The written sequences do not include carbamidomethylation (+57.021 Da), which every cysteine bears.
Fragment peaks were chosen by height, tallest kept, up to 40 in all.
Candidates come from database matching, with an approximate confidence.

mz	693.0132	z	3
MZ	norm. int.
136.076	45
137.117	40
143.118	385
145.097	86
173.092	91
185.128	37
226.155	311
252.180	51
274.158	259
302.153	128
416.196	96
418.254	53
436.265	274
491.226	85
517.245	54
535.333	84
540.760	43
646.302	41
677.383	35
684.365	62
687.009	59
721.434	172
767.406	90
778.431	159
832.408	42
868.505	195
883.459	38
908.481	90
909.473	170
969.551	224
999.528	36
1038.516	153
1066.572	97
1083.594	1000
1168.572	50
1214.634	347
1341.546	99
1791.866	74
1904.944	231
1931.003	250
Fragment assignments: 677.383 = y6, 778.431 = y7, 909.473 = y8, 1038.516 = y9, 1791.866 = y15, 1904.944 = y16, 173.092 = b2, 908.481 = b8, 1168.572 = b10, 137.117 = y1-H2O, 145.097 = a2, 687.009 = precursor-H2O³⁺, 436.265 = internal-ALDK(+8.01)
Match: TALDK(+8.01)IEEMEMTNSHLAK(+8.01)
Reliability: 0.90
Molecular formula: C74[13C]12H145N19[15N]4O31S2
Calculated mass: 2076.0202 Da
Backbone bonds with an ion: 7 of 17
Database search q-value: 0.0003
From protein: Leucine-rich repeat flightless-interacting protein 2 (LRRFIP2, Q9Y608)
Protein positions: 688-705
Observed mass: 2076.018 Da
Order not fixed by the main ion series: T1-A2, D4-E8, N13-K18

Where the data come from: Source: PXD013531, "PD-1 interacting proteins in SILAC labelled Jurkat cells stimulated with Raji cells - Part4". Taxonomy: Homo sapiens. Recorded for this sample: strain: Jurkat T cells with heavy-labelled Raji B cells; material: PD-1-OST affinity-purified complexes from cell lysate; extract: Strep-Tactin affinity purification. Digestion of the proteins employed trypsin. Instrument: Orbitrap Fusion Lumos. Fragment peaks have been charge-reduced to 1+ wherever their charge could be determined.